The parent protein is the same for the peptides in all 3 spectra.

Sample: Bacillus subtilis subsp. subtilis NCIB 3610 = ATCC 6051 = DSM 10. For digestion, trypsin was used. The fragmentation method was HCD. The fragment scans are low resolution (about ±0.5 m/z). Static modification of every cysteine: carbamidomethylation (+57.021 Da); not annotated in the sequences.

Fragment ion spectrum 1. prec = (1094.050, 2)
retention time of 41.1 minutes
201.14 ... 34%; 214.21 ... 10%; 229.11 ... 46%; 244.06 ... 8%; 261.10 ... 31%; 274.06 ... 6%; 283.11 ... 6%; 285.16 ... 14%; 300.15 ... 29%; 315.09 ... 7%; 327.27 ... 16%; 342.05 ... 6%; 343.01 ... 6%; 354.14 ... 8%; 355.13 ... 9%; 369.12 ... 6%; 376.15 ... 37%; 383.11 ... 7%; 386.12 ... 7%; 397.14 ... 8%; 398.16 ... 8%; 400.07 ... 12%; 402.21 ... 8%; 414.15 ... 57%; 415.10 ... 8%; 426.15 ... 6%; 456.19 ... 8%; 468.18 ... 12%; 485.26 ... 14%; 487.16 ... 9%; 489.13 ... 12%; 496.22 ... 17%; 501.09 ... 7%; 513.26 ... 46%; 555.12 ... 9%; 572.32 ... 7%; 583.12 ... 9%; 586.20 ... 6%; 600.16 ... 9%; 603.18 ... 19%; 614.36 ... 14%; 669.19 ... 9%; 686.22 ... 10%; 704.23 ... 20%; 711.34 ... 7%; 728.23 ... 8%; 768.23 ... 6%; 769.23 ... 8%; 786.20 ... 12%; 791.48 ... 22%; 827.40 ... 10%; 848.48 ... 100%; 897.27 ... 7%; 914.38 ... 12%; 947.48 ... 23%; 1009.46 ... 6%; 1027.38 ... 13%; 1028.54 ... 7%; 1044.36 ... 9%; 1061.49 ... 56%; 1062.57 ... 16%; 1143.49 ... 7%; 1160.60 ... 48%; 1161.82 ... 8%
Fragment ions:
261.10  y2
376.15  y3
489.13  y4
603.18  y5
704.23  y6
791.48  y7
848.48  y8
947.48  y9
1061.49  y10
1160.60  y11
229.11  b2
300.15  b3
414.15  b4
513.26  b5
600.16  b6
786.20  b8
914.38  b9
1027.38  b10
244.06  y2-17
586.20  y5-17
686.22  y6-18
1143.49  y11-17
283.11  b3-17
397.14  b4-17
496.22  b5-17
583.12  b6-17
768.23  b8-18
769.23  b8-17
897.27  b9-17
1009.46  b10-18
201.14  a2
386.12  a4
485.26  a5
572.32  a6
415.10  b4 iso1
1028.54  b10 iso1
1062.57  y10 iso1
ID: DIANVSGEQIVNVGSTNIDNK (prob. 99%)

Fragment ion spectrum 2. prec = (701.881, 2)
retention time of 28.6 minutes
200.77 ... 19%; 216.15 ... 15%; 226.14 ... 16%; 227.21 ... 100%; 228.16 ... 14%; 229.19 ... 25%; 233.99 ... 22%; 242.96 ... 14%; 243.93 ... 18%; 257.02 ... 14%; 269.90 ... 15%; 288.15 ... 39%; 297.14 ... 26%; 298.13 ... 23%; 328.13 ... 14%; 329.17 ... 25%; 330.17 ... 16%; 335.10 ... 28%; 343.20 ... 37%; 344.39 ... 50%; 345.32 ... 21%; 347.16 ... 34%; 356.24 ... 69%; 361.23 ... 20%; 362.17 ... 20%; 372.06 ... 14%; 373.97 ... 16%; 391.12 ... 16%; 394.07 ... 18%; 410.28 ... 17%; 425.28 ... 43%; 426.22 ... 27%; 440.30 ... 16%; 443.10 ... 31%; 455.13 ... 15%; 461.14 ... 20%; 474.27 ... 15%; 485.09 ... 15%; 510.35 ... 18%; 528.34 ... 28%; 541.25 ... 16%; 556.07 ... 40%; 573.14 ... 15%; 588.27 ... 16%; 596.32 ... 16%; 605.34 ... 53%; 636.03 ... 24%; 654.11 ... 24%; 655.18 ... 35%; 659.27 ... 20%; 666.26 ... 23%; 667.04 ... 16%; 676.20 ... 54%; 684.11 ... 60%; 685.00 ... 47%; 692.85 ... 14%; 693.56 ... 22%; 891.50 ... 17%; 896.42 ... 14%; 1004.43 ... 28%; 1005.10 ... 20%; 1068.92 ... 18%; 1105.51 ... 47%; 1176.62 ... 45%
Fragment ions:
362.17  y3
605.34  y6
676.20  y7
474.27  y10^2+
1004.43  y11
1105.51  y12
1176.62  y13
227.21  b2
216.15  y2-18
588.27  y6-17
659.27  y7-17
596.32  b7-18
692.85  precursor-18^2+
ID: ILATGGTIAGADQSK (prob. 99%)

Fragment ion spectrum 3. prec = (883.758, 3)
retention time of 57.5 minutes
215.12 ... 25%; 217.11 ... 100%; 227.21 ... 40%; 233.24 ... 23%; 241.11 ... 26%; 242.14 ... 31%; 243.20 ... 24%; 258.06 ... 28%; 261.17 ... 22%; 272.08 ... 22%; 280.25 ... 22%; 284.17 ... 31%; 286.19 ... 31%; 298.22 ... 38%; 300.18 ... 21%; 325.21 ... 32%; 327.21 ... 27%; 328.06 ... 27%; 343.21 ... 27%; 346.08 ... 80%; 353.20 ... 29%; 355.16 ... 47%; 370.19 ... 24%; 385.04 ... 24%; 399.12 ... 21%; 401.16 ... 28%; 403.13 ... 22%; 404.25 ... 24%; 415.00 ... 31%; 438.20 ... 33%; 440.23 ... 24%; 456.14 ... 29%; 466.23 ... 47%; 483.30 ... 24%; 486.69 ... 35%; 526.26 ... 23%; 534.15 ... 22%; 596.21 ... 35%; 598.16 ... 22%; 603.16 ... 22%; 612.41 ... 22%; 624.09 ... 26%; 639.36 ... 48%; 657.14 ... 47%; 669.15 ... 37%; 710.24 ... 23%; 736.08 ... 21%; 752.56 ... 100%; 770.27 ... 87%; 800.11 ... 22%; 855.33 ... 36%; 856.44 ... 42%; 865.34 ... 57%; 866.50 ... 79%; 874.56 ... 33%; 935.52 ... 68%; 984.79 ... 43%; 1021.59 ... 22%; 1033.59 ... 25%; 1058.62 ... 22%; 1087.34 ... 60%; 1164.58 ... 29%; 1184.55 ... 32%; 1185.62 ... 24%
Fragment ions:
404.25  y3
874.56  y7
1021.59  y8
1184.55  y9
800.11  y13^2+
856.44  y14^2+
935.52  y16^2+
624.09  y16^3+
984.79  y17^2+
657.14  y17^3+
1058.62  y18^2+
1087.34  y19^2+
217.11  b2
346.08  b3
534.15  b5
1033.59  b10-18
1185.62  y9 iso1
ID: SEEMGFVGTIADDIYFNNEITRK (prob. 99%)

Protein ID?
L-asparaginase 2 (ansZ, O34482).

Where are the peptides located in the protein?
ILATGGTIAGADQSK (55-69), DIANVSGEQIVNVGSTNIDNK (94-114), SEEMGFVGTIADDIYFNNEITRK (225-247).

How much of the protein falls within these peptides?
Coverage by residue: 59 of 375 (16%).